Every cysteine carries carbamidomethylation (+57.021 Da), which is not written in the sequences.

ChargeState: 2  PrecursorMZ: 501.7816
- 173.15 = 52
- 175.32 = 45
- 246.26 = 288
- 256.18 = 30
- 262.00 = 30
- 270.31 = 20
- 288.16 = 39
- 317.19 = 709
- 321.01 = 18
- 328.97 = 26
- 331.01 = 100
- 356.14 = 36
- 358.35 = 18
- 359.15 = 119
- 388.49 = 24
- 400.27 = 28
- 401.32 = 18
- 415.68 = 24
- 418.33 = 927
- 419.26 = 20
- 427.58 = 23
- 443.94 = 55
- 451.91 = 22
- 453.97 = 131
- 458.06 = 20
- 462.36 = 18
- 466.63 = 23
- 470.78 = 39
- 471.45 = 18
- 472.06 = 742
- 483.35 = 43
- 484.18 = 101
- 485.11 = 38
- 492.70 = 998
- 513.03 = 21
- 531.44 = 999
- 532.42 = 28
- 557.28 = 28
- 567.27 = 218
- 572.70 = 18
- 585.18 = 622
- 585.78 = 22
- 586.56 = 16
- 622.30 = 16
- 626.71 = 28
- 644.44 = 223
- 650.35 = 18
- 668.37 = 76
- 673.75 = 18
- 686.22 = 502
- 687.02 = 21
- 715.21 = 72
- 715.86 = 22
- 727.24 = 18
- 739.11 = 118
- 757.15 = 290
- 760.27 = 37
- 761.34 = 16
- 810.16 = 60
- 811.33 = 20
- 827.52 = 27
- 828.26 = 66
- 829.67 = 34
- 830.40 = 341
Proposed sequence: ATDALLTAAR
Certainty: very high
Not ruled out: -
Modifications: none
Chemical formula: C42H75N13O15
Theoretical neutral mass: 1001.5506 Da
Precursor mass error: -1.9 ppm
Matched intensity: 83%
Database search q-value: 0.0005
Source protein: 1-Cys peroxiredoxin B (Os07g0638400, P0C5D1)
Protein's organism: Oryza sativa
Neutral mass: 1001.549 Da
Residues the ladder does not order: A1-T2, A9-R10
What each peak is:
| m/z | ion |
|---|---|
| 173.15 | b2 |
| 246.26 | y2 |
| 288.16 | b3 |
| 317.19 | y3 |
| 331.01 | a4 |
| 359.15 | b4 |
| 400.27 | y4-H2O |
| 418.33 | y4 |
| 419.26 | y4 M+1 |
| 472.06 | b5 |
| 492.70 | p-H2O 2+ |
| 531.44 | y5 |
| 532.42 | y5 M+1 |
| 557.28 | a6 |
| 567.27 | b6-H2O |
| 585.18 | b6 |
| 644.44 | y6 |
| 668.37 | b7-H2O |
| 686.22 | b7 |
| 687.02 | b7 M+1 |
| 757.15 | b8 |
| 830.40 | y8 |

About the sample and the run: organism=Oryza sativa. Recorded for this sample: material: undifferentiated cultured cells; extract: tryptic digest; fraction: SCX fraction 1. Proteolytic enzyme: trypsin. Acquisition instrument: LTQ Orbitrap. Fragment tolerance: 0.5 m/z.